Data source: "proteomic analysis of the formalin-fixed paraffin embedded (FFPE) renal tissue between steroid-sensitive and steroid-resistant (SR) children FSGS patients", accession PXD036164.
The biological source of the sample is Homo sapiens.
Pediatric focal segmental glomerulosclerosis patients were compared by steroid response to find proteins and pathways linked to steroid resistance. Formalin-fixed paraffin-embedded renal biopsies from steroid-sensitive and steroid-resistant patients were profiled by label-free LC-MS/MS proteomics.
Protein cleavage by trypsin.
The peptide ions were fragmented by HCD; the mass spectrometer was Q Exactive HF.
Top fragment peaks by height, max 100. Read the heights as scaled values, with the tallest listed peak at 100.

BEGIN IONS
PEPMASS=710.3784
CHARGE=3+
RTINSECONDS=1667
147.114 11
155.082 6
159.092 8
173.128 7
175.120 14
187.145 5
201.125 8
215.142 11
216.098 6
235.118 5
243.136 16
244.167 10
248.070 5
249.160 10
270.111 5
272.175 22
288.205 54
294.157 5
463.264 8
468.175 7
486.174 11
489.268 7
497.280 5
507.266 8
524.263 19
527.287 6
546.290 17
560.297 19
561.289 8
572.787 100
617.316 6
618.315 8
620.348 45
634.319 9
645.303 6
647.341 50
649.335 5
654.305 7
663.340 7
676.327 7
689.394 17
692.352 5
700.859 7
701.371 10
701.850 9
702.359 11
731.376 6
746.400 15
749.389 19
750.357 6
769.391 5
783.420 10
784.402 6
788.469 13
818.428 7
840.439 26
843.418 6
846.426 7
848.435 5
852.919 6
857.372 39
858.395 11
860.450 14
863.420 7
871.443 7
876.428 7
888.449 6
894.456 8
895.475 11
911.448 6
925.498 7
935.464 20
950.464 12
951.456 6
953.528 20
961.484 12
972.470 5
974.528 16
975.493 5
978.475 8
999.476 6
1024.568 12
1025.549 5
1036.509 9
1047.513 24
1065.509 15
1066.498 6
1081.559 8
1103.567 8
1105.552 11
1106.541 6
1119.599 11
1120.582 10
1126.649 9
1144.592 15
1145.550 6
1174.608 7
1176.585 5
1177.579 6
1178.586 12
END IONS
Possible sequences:
1. AGIAH(cam)LYGIAGSTNVTGDQVK - 0.50
2. (cam)-AGIAHLYGIAGSTNVTGDQVK - 0.15
3. another sequence or form - 0.35
Measured neutral mass: 2128.113 Da
Matched peaks, assuming the first:
| m/z | ion |
|---|---|
| 647.341 | y6 |
| 620.348 | b6 |
| 840.439 | b8 |
| 953.528 | b9 |
| 935.464 | y18-H2O++ |
| 546.290 | y5 |
| 746.400 | y7 |
| 860.450 | y8 |
| 961.484 | y9 |
| 1024.568 | b10 |
| 147.114 | y1 |
| 1105.552 | y11 |
| 783.420 | b7 |
| 507.266 | b5 |
| 1081.559 | b11 |
| 489.268 | y4 |
| 1177.579 | y12 iso1 |
| 216.098 | int(AGS) |
| 843.418 | y8-NH3 |
| 1176.585 | y12 |
| 692.352 | b14++ |